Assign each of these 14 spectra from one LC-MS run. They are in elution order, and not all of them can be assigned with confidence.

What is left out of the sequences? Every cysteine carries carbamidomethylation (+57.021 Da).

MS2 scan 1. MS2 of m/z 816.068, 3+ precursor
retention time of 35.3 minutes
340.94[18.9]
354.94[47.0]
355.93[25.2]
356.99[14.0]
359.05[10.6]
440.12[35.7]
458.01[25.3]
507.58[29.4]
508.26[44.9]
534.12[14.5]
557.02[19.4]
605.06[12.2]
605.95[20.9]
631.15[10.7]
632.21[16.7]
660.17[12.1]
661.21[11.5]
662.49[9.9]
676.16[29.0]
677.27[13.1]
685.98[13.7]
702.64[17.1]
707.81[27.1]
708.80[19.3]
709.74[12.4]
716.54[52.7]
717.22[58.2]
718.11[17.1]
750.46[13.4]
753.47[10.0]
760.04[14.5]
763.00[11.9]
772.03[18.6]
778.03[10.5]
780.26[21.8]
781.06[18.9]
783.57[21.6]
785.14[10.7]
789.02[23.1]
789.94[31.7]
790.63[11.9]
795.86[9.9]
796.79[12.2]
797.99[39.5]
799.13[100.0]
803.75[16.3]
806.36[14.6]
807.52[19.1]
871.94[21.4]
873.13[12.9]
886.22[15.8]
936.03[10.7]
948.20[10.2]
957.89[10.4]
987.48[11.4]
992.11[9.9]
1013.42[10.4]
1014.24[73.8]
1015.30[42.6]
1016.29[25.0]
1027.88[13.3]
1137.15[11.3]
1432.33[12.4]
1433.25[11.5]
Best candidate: KM[Oxidation]VSIEGGEGGDQQPQIAAAATSGK
Conf.: very likely
Residues whose order the peaks leave open: K1-E6, G7-E9, G10-Q14, P15-I17, A20-K25
Peak assignments:
534.12  y6
605.06  y7 +A
676.16  y8 +A
1014.24  y11 +PQI
507.58  y11 2+
750.46  y16 2+
871.94  y19 2+ +GGE
1432.33  b14
717.22  b14 2+
886.22  b17 2+ +PQI
557.02  b5-H2O
707.81  b14-H2O 2+
677.27  y8 iso1
1015.30  y11 iso1
1433.25  b14 iso1

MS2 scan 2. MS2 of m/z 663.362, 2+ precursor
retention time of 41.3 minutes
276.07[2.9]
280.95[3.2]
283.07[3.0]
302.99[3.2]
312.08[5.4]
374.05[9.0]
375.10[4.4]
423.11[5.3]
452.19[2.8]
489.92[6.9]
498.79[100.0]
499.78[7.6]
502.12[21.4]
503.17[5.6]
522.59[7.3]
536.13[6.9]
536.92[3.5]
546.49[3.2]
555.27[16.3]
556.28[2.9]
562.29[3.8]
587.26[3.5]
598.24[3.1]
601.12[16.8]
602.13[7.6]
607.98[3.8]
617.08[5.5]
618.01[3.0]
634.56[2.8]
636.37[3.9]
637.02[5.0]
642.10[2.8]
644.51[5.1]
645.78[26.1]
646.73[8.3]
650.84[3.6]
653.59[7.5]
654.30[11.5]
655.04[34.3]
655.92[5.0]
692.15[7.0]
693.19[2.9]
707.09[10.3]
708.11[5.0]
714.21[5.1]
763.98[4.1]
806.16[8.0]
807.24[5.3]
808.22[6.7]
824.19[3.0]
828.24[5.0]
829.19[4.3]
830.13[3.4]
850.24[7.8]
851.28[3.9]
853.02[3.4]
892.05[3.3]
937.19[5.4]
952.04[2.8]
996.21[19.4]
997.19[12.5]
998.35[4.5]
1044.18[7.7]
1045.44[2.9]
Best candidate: ESLPANLVQAQR
Conf.: near certain
Residues whose order the peaks leave open: E1-S2, P4-A5, Q11-R12
Peak assignments:
302.99  y2 +QR
374.05  y3 +A
502.12  y4 +Q
601.12  y5 +V
714.21  y6 +L
828.24  y7 +N
996.21  y9 +PA
498.79  y9 2+
555.27  y10 2+ +L
824.19  b8
312.08  b3-H2O
707.09  b7-H2O
806.16  b8-H2O
654.30  prec-H2O 2+
655.04  prec-NH3 2+
503.17  y4 iso1
602.13  y5 iso1
997.19  y9 iso1

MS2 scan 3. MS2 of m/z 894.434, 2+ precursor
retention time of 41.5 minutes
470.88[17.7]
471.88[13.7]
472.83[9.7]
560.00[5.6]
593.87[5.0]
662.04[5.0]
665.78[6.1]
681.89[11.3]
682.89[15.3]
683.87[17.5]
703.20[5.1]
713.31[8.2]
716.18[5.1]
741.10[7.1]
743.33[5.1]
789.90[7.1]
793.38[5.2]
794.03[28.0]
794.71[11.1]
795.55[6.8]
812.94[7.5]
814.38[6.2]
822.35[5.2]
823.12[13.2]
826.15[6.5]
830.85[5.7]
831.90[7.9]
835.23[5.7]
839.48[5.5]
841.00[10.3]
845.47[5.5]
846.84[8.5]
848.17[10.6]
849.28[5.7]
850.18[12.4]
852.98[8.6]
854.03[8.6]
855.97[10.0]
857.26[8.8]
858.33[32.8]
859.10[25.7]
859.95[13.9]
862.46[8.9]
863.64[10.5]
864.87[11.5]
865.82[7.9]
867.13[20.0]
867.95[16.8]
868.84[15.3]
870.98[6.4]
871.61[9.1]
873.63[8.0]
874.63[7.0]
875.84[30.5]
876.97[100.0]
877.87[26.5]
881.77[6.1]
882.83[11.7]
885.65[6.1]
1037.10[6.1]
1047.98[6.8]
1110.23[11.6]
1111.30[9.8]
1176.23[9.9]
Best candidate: NSPITVQAEGCAANDIK
Conf.: toss-up
Peak assignments:
848.17  y8
794.03  y15 2+
793.38  b8-H2O
849.28  y8 iso1

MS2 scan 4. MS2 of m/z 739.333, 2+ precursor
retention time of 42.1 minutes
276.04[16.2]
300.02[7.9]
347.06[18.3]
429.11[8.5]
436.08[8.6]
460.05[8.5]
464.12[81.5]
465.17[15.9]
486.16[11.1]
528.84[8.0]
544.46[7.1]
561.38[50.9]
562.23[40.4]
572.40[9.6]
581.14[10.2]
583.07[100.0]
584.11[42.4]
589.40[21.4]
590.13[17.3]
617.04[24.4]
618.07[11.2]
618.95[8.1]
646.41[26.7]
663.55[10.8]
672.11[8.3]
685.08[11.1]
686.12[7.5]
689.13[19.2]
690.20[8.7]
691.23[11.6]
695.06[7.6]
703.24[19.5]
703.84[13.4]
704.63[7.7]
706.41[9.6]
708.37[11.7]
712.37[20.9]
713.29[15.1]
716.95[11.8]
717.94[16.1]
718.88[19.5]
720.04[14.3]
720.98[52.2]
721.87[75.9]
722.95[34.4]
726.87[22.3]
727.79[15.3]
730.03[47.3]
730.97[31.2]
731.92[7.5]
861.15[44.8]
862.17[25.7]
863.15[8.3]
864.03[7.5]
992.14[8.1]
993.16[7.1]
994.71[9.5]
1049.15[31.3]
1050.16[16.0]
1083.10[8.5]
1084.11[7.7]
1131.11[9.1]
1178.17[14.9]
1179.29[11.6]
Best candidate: DAIEGMN[Deamidated]GQTLDGR
Conf.: likely
Other contenders: DAIEGMNGQ[Deamidated]TLDGR (long shot)
Peak assignments under the best match:
347.06  y3 +DGR
460.05  y4 +L
561.38  y5 +T
689.13  y6 +Q
861.15  y8 +N[Deamidated]G
992.14  y9 +M
1049.15  y10 +G
1178.17  y11 +E
646.41  y12 2+ +I
300.02  b3 +DAI
429.11  b4 +E
486.16  b5 +G
617.04  b6 +M
1131.11  b11
672.11  y6-NH3
730.03  prec-H2O 2+
618.07  b6 iso1
690.20  y6 iso1
862.17  y8 iso1
1050.16  y10 iso1
1179.29  y11 iso1

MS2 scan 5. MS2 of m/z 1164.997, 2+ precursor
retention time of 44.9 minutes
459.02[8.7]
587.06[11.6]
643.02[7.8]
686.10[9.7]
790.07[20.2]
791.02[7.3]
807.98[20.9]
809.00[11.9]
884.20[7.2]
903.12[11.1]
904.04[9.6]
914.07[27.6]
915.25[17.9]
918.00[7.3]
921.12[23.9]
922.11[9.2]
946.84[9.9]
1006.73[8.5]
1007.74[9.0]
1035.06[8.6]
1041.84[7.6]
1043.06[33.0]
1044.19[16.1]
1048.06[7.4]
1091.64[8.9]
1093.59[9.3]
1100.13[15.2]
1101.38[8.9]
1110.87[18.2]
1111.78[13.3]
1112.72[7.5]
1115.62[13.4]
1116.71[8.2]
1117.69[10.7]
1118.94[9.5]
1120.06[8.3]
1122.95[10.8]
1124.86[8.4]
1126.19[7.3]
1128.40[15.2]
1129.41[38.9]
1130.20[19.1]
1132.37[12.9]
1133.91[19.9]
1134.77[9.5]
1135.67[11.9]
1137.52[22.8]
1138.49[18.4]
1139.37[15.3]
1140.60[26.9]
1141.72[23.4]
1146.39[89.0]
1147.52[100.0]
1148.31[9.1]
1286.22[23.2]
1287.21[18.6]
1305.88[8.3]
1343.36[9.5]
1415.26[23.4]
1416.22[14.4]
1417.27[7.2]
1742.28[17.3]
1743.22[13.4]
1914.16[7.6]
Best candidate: none found

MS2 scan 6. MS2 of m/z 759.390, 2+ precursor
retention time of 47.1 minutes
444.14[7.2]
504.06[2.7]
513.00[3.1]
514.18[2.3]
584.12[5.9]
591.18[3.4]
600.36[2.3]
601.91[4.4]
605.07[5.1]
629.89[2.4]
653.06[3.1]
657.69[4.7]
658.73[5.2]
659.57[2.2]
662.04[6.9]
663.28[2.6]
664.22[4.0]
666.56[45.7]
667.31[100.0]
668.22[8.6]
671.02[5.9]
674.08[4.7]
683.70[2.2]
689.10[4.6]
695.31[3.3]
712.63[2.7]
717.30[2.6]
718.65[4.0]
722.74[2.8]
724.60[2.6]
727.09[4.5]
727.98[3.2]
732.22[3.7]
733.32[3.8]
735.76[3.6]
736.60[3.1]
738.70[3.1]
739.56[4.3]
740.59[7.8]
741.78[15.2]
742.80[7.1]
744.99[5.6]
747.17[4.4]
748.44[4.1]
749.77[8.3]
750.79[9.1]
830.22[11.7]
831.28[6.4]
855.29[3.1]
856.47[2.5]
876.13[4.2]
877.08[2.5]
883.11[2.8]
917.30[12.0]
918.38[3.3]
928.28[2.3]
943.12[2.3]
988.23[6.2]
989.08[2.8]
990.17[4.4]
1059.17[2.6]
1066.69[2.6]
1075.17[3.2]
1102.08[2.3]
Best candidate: no reliable match

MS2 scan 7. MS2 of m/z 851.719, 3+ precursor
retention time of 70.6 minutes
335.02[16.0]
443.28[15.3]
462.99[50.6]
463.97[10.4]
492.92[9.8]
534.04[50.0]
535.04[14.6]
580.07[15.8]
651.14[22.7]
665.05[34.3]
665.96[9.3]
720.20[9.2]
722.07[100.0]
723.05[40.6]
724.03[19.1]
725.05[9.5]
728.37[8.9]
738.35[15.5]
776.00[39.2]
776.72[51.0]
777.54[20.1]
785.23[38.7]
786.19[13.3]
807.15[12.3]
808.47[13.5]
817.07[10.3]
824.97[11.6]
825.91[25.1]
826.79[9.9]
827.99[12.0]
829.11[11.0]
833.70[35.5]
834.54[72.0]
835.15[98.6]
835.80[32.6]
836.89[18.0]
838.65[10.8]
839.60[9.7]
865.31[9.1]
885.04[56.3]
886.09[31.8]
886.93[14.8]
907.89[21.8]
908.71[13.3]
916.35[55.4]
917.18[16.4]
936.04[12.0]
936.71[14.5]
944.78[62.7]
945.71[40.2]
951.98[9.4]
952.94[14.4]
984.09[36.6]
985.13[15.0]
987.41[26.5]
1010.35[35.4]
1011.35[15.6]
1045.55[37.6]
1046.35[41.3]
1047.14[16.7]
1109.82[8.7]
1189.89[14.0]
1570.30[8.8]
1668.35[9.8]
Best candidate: FATFIASSN[Deamidated]GNDETIVYGMAQCR
Conf.: very likely
Other contenders: FATFIASSNGN[Deamidated]DETIVYGMAQCR (long shot)
Residues whose order the peaks leave open: F1-I5, N9-I15
Peak assignments under the best match:
335.02  y2 +CR
462.99  y3 +Q
534.04  y4 +A
665.05  y5 +M
722.07  y6 +G
885.04  y7 +Y
443.28  y7 2+
984.09  y8 +V
865.31  y15 2+
951.98  y17 2+ +SS
987.41  y18 2+ +A
580.07  b5
651.14  b6 +A
785.23  b15 2+
835.15  b16 2+ +V
916.35  b17 2+ +Y
944.78  b18 2+ +G
1010.35  b19 2+ +M
1046.35  b20 2+ +A
1109.82  b21 2+ +Q
1189.89  b22 2+ +C
720.20  b7-H2O
825.91  b16-H2O 2+
807.15  y14 2+ or b8-H2O
463.97  y3 iso1
535.04  y4 iso1
665.96  y5 iso1
723.05  y6 iso1
886.09  y7 iso1
985.13  y8 iso1

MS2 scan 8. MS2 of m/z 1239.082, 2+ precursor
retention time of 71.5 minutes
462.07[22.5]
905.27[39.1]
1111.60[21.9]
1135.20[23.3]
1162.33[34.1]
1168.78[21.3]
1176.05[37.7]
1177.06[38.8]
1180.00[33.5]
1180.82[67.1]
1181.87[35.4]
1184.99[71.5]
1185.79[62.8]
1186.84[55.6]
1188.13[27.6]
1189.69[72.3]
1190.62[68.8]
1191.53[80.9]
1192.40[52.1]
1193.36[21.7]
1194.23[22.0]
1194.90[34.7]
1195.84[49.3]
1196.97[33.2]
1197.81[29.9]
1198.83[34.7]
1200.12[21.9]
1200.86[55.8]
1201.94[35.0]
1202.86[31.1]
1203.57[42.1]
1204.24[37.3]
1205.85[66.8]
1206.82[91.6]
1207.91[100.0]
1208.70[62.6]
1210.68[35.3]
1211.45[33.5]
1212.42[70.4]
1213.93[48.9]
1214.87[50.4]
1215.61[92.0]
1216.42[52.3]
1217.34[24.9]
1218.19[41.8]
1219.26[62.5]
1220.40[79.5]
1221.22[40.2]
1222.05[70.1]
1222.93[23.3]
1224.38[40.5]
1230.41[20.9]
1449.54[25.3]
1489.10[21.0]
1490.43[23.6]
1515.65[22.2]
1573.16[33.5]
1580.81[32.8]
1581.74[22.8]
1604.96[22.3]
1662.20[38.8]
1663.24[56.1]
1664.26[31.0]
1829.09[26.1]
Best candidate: unidentified

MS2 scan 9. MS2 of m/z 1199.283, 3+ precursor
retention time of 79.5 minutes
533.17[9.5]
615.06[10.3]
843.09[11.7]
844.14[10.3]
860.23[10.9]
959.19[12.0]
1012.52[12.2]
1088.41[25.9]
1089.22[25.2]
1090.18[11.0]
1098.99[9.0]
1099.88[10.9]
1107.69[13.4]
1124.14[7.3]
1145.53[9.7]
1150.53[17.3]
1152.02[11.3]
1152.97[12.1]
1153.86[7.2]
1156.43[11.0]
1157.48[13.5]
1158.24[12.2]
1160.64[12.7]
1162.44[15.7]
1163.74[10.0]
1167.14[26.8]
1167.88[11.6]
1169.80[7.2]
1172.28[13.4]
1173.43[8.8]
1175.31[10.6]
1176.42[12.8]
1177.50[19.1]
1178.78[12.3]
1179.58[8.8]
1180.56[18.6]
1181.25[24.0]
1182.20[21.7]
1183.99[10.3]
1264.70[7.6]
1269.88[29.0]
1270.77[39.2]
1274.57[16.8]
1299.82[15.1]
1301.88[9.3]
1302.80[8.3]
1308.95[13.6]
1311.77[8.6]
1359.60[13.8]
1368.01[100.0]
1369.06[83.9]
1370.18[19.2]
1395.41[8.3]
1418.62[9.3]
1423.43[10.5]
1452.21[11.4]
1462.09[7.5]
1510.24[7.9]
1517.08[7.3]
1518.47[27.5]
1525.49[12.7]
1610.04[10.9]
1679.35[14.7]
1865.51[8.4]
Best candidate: FVEALNSVPVPETHQPAVVAGGN[Deamidated]NVDFLFGLDNK
Conf.: long shot
Other contenders: FVEALNSVPVPETHQPAVVAGGNNVDFLFGLDNK selected as M+1 (long shot); FVEALNSVPVPETHQ[Deamidated]PAVVAGGNNVDFLFGLDNK (long shot); FVEALNSVPVPETHQPAVVAGGNN[Deamidated]VDFLFGLDNK (long shot)
Peak assignments under the best match:
1157.48  y22 2+
1270.77  y24 2+ +PE
1418.62  y27 2+ +VPV
1462.09  y28 2+ +S
1452.21  b28 2+
1150.53  y10-NH3 or y33 3+

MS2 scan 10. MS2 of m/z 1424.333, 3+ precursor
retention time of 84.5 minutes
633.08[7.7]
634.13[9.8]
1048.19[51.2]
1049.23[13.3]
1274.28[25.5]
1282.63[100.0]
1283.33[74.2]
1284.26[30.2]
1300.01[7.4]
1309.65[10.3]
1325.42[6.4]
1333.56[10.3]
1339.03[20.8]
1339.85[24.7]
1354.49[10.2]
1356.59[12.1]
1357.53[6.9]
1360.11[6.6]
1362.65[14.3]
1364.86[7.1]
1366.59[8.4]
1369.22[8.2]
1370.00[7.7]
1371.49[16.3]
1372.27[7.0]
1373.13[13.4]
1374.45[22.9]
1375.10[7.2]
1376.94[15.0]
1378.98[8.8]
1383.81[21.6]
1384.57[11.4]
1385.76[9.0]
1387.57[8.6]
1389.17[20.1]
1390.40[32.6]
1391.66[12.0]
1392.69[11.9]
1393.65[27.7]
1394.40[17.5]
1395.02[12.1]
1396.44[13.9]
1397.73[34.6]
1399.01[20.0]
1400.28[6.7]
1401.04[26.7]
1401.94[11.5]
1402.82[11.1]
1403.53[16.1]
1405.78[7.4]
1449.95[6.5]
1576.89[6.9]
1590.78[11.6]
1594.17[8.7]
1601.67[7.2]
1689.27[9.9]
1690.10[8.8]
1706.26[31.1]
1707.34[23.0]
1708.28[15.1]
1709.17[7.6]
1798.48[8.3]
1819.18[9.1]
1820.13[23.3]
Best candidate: none found

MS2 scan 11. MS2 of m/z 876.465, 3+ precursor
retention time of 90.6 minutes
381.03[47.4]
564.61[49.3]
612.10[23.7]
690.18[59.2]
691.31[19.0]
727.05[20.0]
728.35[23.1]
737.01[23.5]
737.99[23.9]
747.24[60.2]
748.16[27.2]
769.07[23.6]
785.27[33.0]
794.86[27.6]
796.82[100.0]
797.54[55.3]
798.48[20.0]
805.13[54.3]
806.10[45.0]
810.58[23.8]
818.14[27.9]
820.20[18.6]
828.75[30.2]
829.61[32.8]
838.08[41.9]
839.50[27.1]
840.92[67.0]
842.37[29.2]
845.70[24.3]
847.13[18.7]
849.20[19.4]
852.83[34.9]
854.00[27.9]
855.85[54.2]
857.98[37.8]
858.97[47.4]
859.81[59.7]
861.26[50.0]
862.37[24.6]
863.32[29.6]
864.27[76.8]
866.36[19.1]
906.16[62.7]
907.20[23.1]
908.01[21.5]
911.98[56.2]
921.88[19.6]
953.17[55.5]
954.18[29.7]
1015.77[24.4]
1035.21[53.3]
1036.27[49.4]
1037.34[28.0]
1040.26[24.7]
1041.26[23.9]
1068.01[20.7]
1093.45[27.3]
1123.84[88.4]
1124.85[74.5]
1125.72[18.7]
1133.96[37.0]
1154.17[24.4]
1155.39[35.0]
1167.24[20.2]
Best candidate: AGEALGLDLLSNPELVETDPVISFK
Conf.: near certain
Residues whose order the peaks leave open: A1-L5, G6-L7, P13-L15, P20-I22, F24-K25
Peak assignments:
381.03  y3 +SFK
690.18  y6 +PVI
805.13  y7 +D
906.16  y8 +T
1035.21  y9 +E
737.01  y13 2+
838.08  y15 2+ +SN
1093.45  y20 2+
612.10  b7
727.05  b8 +D
953.17  b10 +LL
1040.26  b11 +S
1154.17  b12 +N
747.24  b15 2+ +PEL
796.82  b16 2+ +V
861.26  b17 2+ +E
911.98  b18 2+ +T
1123.84  b22 2+
1167.24  b23 2+ +S
691.31  y6 iso1
907.20  y8 iso1
954.18  b10 iso1

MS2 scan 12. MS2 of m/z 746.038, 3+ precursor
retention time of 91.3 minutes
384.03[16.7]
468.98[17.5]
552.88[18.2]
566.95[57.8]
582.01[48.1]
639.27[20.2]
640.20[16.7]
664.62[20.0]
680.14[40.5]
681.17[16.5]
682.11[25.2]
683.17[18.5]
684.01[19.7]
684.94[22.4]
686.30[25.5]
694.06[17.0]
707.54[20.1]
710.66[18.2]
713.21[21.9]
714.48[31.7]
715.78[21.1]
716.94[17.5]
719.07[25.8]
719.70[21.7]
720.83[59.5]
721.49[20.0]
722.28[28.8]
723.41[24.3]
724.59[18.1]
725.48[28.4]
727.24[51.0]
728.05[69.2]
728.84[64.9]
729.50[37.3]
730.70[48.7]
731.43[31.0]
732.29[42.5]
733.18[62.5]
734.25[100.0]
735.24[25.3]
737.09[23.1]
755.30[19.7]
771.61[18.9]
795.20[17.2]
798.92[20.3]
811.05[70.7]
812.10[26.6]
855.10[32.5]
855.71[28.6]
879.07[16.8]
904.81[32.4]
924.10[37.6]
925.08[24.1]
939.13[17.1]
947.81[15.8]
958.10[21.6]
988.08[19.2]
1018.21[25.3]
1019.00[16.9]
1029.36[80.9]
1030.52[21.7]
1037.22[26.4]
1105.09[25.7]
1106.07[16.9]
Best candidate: TLNTGAFQNAIFYLN[Deamidated]SFADK
Conf.: long shot
Other contenders: NSGKNNTQPEEIENVPVNPR (long shot)
Peak assignments under the best match:
682.11  y6
795.20  y7 +L
721.49  b13 2+
879.07  b16 2+ +LN[Deamidated]S
988.08  b18 2+ +FA

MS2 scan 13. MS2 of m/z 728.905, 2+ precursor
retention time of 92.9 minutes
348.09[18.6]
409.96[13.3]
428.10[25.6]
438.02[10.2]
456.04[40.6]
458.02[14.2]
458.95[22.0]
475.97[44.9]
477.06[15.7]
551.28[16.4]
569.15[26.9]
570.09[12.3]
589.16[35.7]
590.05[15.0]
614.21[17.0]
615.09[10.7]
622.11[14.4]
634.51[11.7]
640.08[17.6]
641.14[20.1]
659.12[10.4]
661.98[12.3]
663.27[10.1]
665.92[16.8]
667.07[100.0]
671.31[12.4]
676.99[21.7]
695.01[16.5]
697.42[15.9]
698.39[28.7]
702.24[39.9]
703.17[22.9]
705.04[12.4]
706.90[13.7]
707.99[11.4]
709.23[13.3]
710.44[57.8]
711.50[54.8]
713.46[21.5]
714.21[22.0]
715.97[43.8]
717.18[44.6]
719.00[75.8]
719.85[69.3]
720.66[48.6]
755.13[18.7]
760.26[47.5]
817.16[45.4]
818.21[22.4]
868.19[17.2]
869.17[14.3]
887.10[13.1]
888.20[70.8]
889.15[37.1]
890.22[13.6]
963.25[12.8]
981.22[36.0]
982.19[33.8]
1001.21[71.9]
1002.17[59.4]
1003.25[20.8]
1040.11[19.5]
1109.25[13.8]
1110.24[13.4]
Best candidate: N[Deamidated]GLGILADILQNSK
Conf.: near certain
Residues whose order the peaks leave open: G2-I5, N12-K14
Peak assignments:
348.09  y3 +NSK
475.97  y4 +Q
589.16  y5 +L
702.24  y6 +I
817.16  y7 +D
888.20  y8 +A
1001.21  y9 +L
671.31  y13 2+
456.04  b5
569.15  b6 +L
640.08  b7 +A
755.13  b8 +D
868.19  b9 +I
981.22  b10 +L
1109.25  b11 +Q
458.02  y4-H2O
458.95  y4-NH3
438.02  b5-H2O
622.11  b7-H2O
963.25  b10-H2O
428.10  a5
477.06  y4 iso1
570.09  b6 iso1
590.05  y5 iso1
703.17  y6 iso1
818.21  y7 iso1
889.15  y8 iso1

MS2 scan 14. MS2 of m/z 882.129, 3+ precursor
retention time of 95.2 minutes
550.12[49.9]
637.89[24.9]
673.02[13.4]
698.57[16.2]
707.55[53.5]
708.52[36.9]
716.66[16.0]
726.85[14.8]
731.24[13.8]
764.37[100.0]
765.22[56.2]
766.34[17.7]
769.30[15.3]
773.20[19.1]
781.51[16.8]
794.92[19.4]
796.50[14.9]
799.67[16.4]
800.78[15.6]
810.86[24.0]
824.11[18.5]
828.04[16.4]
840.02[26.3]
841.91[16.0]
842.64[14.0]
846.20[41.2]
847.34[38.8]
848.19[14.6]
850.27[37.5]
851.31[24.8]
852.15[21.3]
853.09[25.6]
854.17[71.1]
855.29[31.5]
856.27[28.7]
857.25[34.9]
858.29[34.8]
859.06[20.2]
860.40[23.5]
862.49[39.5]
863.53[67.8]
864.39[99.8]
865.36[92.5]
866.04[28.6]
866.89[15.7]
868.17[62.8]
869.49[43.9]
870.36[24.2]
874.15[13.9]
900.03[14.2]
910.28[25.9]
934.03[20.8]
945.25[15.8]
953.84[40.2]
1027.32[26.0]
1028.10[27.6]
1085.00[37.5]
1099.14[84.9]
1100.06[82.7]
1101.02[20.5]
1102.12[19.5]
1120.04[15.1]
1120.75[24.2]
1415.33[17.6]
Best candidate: LLADQSFVSSIIASLPGVDPN[Deamidated]DASVK
Conf.: toss-up
Peak assignments:
731.24  y7
846.20  y8 +D
842.64  y17 2+
850.27  b17 2+
900.03  b18 2+ +V

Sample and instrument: The enzyme used for digestion was trypsin. MS/MS fragmentation: CID. Fragments were measured at unit resolution, so match them within 0.5 m/z.